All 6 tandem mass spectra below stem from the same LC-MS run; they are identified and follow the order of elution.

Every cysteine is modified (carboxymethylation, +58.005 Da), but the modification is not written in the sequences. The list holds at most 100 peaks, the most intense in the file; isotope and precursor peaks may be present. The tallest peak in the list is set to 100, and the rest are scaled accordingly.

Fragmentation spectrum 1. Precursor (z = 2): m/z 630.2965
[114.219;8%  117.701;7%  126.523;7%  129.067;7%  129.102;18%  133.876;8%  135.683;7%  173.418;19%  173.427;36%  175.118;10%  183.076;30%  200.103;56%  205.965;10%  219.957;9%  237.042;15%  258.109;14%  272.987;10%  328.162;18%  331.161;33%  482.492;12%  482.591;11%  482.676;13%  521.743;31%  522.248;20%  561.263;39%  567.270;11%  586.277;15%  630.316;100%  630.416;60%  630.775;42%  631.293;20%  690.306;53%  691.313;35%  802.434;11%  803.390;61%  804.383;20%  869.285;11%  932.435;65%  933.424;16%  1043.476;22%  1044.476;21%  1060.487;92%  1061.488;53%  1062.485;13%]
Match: AQQELEEQT(+27.99)R
Chance of being right: 0.85
Could also be: none
Protein match: Moesin (Msn, P26041)
Observed mass: 1258.578 Da
What each peak is:
175.118	y1
183.076	b2-NH3
200.103	b2
258.109	internal QE
328.162	b3
521.743	y8-H2O++
522.248	y8-H2O++ 13C
561.263	y4
690.306	y5
691.313	y5 13C
803.390	y6
932.435	y7
1060.487	y8
1061.488	y8 13C
1062.485	y8 13C2

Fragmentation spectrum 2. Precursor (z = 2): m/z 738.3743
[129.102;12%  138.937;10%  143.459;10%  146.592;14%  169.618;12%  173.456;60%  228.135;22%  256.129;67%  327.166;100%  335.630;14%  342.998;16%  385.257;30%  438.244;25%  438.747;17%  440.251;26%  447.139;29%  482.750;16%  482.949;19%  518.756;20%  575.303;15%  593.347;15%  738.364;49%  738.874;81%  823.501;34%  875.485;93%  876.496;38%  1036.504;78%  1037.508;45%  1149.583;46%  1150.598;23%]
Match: (+27.99)-NLALCPANHAPLR
Chance of being right: 0.85
Could also be: none
Protein match: Catenin beta-1 (Ctnnb1, Q02248)
Observed mass: 1474.734 Da
What each peak is:
228.135	a2
256.129	b2
327.166	b3
385.257	y3
438.244	y8++
438.747	y8++ 13C
440.251	b4
518.756	y9++
575.303	y10++
593.347	y5
875.485	y8
876.496	y8 13C
1036.504	y9
1037.508	y9 13C
1149.583	y10

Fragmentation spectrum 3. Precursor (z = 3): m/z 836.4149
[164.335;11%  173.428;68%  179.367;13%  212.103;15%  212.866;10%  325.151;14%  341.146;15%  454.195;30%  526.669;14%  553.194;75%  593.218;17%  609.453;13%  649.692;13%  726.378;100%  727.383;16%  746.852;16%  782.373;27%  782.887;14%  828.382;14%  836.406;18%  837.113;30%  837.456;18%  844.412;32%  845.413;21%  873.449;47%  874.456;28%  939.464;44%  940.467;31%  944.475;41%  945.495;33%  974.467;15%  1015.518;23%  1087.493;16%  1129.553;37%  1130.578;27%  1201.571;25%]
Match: GNDGRPTQLPNEVNAAFPLERPD
Chance of being right: 0.90
Could also be: none
Observed mass: 2506.223 Da
What each peak is:
212.103	internal PN
341.146	b7-NH3++
726.378	y6
727.383	y6 13C
746.852	b14++
782.373	b15++
836.406	parent+++
873.449	y7
874.456	y7 13C
939.464	b9
940.467	b9 13C
944.475	y8
1015.518	y9
1129.553	y10
1130.578	b21-NH3++

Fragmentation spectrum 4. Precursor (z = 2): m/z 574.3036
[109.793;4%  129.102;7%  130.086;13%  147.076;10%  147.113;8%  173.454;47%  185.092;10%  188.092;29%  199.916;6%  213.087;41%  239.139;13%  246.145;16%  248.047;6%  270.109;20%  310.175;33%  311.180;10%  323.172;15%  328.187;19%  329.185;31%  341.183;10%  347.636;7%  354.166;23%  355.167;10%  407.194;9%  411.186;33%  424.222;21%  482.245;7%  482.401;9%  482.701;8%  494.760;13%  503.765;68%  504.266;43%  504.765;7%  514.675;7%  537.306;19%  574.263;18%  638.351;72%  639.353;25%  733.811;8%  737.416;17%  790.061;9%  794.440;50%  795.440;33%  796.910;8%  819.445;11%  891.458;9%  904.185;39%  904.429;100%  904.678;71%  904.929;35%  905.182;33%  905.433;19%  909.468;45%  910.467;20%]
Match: (+27.99)-LPDGVTINYK
Chance of being right: 0.85
Could also be: none
Protein match: Integrin beta-1 (Itgb1, P09055)
Observed mass: 1146.593 Da
What each peak is:
129.102	y1-H2O
130.086	y1-NH3
147.113	y1
185.092	internal PD-CO
213.087	internal PD
239.139	b2
270.109	internal PDG
310.175	y2
311.180	y2 13C
354.166	b3
355.167	b3 13C
407.194	y3-NH3
411.186	b4
424.222	y3
494.760	y9-H2O++
503.765	y9++
504.266	y9++ 13C
504.765	y9++ 13C2
537.306	y4
638.351	y5
639.353	y5 13C
737.416	y6
794.440	y7
795.440	y7 13C
891.458	y8-H2O
909.468	y8
910.467	y8 13C

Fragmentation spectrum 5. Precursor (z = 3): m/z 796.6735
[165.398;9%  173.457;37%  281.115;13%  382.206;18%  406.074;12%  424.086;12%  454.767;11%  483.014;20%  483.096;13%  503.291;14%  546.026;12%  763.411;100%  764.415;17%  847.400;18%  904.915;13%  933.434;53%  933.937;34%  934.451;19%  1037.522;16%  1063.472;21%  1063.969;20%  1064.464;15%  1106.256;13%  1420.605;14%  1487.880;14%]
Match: CTCVGN(+0.98)GRGEWACIPYSQLR
Chance of being right: 0.90
Could also be: none
Protein match: Fibronectin (Fn1, P11276)
Observed mass: 2386.999 Da
What each peak is:
382.206	y6++
406.074	b3-H2O
424.086	b3
503.291	y4
763.411	y6
764.415	y6 13C
847.400	y14++
904.915	y15++
933.434	y16++
933.937	y16++ 13C
1037.522	y8
1063.472	y18++
1063.969	y18++ 13C
1064.464	y18++ 13C2

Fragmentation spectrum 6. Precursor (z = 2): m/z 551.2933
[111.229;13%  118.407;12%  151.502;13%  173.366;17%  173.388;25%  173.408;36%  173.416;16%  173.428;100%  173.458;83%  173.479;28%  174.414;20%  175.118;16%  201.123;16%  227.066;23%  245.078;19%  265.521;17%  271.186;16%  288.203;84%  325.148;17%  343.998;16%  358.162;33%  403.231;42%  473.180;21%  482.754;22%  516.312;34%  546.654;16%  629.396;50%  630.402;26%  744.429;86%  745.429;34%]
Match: (+27.99)-SEIDLLDIR
Chance of being right: 0.90
Could also be: none
Observed mass: 1100.572 Da
What each peak is:
175.118	y1
227.066	b2-H2O
245.078	b2
288.203	y2
358.162	b3
403.231	y3
473.180	b4
516.312	y4
629.396	y5
630.402	y5 13C
744.429	y6
745.429	y6 13C

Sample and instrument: The sample analysed here came from Mus musculus. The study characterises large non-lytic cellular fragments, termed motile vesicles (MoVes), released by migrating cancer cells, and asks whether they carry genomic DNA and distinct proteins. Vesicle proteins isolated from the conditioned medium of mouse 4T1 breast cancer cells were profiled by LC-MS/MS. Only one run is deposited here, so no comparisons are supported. Protein digestion was performed with trypsin. For these measurements the instrument was Orbitrap Fusion.